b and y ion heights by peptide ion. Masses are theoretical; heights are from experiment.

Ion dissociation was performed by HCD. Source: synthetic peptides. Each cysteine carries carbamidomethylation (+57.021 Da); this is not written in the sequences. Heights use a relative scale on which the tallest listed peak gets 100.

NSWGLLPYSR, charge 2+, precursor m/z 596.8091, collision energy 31
175.119/5 "y_1"
202.082/15 "b_2"
262.151/3 "y_2"
318.179/1 "y_5^2+"
388.162/13 "b_3"
425.214/2 "y_3"
445.183/5 "b_4"
496.272/1 "y_8^2+"
522.267/75 "y_4"
558.267/2 "b_5"
635.351/40 "y_5"
671.351/1 "b_6"
748.435/18 "y_6"
805.457/100 "y_7"
991.536/30 "y_8"
1078.568/1 "y_9"

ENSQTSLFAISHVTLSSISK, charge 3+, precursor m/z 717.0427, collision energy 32
147.113/71 "y_1"
234.145/53 "y_2"
244.093/34 "b_2"
434.261/13 "y_4"
486.280/15 "y_9^2+"
521.293/16 "y_5"
529.796/29 "y_10^2+"
586.338/29 "y_11^2+"
621.856/43 "y_12^2+"
634.377/9 "y_6"
695.390/81 "y_13^2+"
735.425/54 "y_7"
751.932/31 "y_14^2+"
795.448/70 "y_15^2+"
834.493/40 "y_8"
845.972/100 "y_16^2+"
953.518/50 "y_18^2+"
971.552/16 "y_9"
1058.584/96 "y_10"
1171.668/39 "y_11"
1242.705/37 "y_12"
1389.774/11 "y_13"

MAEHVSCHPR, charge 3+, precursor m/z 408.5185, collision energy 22
175.119/1 "y_1"
203.085/9 "b_2"
205.119/2 "y_3^2+"
272.172/16 "y_2"
285.134/1 "y_4^2+"
328.650/4 "y_5^2+"
332.127/1 "b_3"
378.185/6 "y_6^2+"
408.162/1 "b_7^2+"
446.714/26 "y_7^2+"
469.186/4 "b_4"
476.692/4 "b_8^2+"
511.235/29 "y_8^2+"
546.754/100 "y_9^2+"
568.255/1 "b_5"
569.261/4 "y_4"
655.287/1 "b_6"
656.293/15 "y_5"
755.362/7 "y_6"
815.317/2 "b_7"
892.421/1 "y_7"

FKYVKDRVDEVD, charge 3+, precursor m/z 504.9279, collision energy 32
134.045/63 "y_1"
233.113/5 "y_2"
276.171/26 "b_2"
391.216/2 "b_6^2+"
439.234/20 "b_3"
469.266/2 "b_7^2+"
488.241/3 "y_8^2+"
538.302/6 "b_4"
576.314/37 "b_9^2+"
619.307/5 "y_10^2+"
640.835/100 "b_10^2+"
683.354/5 "y_11^2+"
690.370/12 "b_11^2+"
847.379/3 "y_7"
975.474/4 "y_8"
1074.543/2 "y_9"
1151.621/2 "b_9"
1280.663/3 "b_10"

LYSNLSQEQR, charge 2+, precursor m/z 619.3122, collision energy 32
175.119/12 "y_1"
277.155/27 "b_2"
303.178/15 "y_2"
364.187/6 "b_3"
432.220/11 "y_3"
437.723/2 "y_7^2+"
478.230/7 "b_4"
481.239/2 "y_8^2+"
560.279/16 "y_4"
562.770/2 "y_9^2+"
591.314/5 "b_5"
647.311/75 "y_5"
760.395/24 "y_6"
874.438/23 "y_7"
961.470/100 "y_8"
1124.533/14 "y_9"

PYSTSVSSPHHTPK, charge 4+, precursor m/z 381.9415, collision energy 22
147.113/1 "y_1"
244.166/6 "y_2"
261.123/5 "b_2"
297.487/4 "y_8^3+"
310.169/5 "y_5^2+"
330.510/5 "y_9^3+"
345.213/3 "y_3"
348.155/7 "b_3"
358.696/36 "y_6^2+"
393.204/4 "y_11^3+"
402.212/12 "y_7^2+"
445.728/100 "y_8^2+"
449.203/5 "b_4"
482.272/2 "y_4"
495.262/21 "y_9^2+"
536.235/20 "b_5"
538.778/6 "y_10^2+"
619.331/2 "y_5"
716.384/5 "y_6"

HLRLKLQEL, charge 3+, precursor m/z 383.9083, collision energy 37
132.102/100 "y_1"
204.129/27 "b_3^2+"
251.150/36 "b_2"
260.671/13 "b_4^2+"
324.719/35 "b_5^2+"
381.261/14 "b_6^2+"
407.251/36 "b_3"
445.290/10 "b_7^2+"
520.335/38 "b_4"
648.430/41 "b_5"
761.514/8 "b_6"

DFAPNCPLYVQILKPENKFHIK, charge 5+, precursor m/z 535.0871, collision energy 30
147.113/28 "y_1"
260.197/14 "y_2"
263.103/79 "b_2"
334.140/37 "b_3"
393.735/13 "y_6^2+"
397.256/11 "y_3"
431.193/16 "b_4"
498.965/14 "y_12^3+"
506.782/56 "y_8^2+"
531.987/6 "y_13^3+"
544.324/14 "y_4"
545.235/8 "b_5"
570.830/29 "y_9^2+"
586.342/15 "y_14^3+"
624.036/6 "y_15^3+"
627.372/34 "y_10^2+"
656.387/100 "y_16^3+"
683.914/62 "y_11^2+"
705.266/18 "b_6"
747.943/70 "y_12^2+"
786.462/10 "y_6"
797.477/46 "y_13^2+"
879.009/71 "y_14^2+"
935.551/17 "y_15^2+"
1012.557/70 "y_8"

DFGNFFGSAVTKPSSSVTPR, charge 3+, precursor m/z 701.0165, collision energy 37
175.119/4 "y_1"
263.103/21 "b_2"
272.172/7 "y_2"
320.124/8 "b_3"
373.219/3 "y_3"
415.722/5 "y_8^2+"
434.167/5 "b_4"
472.288/2 "y_4"
479.769/5 "y_9^2+"
530.293/2 "y_10^2+"
559.320/2 "y_5"
579.828/2 "y_11^2+"
581.235/5 "b_5"
615.346/3 "y_12^2+"
646.352/5 "y_6"
658.862/3 "y_13^2+"
687.373/11 "y_14^2+"
733.384/8 "y_7"
760.907/8 "y_15^2+"
830.437/100 "y_8"
834.441/3 "y_16^2+"
919.973/2 "y_18^2+"
958.532/14 "y_9"
1059.579/29 "y_10"
1158.648/9 "y_11"
1229.685/4 "y_12"
1316.717/3 "y_13"
1373.738/8 "y_14"
1520.807/1 "y_15"

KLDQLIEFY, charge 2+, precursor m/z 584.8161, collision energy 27
182.081/86 "y_1"
242.186/1 "b_2"
243.140/4 "b_4^2+"
299.682/2 "b_5^2+"
329.150/64 "y_2"
356.224/6 "b_6^2+"
357.213/2 "b_3"
420.745/3 "b_7^2+"
458.192/4 "y_3"
485.272/4 "b_4"
494.279/1 "b_8^2+"
598.356/20 "b_5"
711.440/36 "b_6"
840.483/100 "b_7"
987.551/58 "b_8"

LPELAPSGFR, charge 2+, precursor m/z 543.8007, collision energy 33
175.119/4 "y_1"
211.144/15 "b_2"
282.150/7 "y_5^2+"
317.669/1 "y_6^2+"
340.187/47 "b_3"
374.211/1 "y_7^2+"
379.209/2 "y_3"
438.732/1 "y_8^2+"
453.271/7 "b_4"
466.241/4 "y_4"
487.259/84 "y_9^2+"
524.308/6 "b_5"
563.294/100 "y_5"
634.331/53 "y_6"
747.415/54 "y_7"
876.457/43 "y_8"
973.510/12 "y_9"

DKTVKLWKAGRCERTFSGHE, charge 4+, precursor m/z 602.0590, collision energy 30
148.060/94 "y_1"
173.092/4 "b_3^2+"
244.129/25 "b_2"
345.177/15 "b_3"
444.245/6 "b_4"
574.271/9 "y_14^3+"
611.965/21 "y_15^3+"
654.664/54 "y_16^3+"
687.686/37 "y_17^3+"
707.706/18 "b_18^3+"
721.369/100 "y_18^3+"
753.392/22 "b_19^3+"
767.863/10 "y_13^2+"
860.902/19 "y_14^2+"
917.444/23 "y_15^2+"
981.492/14 "y_16^2+"

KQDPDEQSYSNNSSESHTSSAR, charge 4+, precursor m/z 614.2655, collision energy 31
175.119/9 "y_1"
257.161/4 "b_2"
333.188/4 "y_3"
357.159/11 "b_6^2+"
372.188/26 "b_3"
373.183/9 "y_7^2+"
420.220/15 "y_4"
437.704/4 "y_8^2+"
464.704/6 "b_8^2+"
469.241/3 "b_4"
481.220/15 "y_9^2+"
509.554/4 "y_14^3+"
521.268/24 "y_5"
524.736/28 "y_10^2+"
546.236/4 "b_9^2+"
581.758/30 "y_11^2+"
584.267/32 "b_5"
589.752/5 "b_10^2+"
638.779/31 "y_12^2+"
658.327/15 "y_6"
682.295/100 "y_13^2+"
713.310/35 "b_6"
745.359/20 "y_7"
763.827/31 "y_14^2+"
807.343/39 "y_15^2+"
841.369/17 "b_7"
874.401/10 "y_8"
928.401/25 "b_8"
961.433/19 "y_9"
1048.465/14 "y_10"
1091.464/4 "b_9"
1162.508/3 "y_11"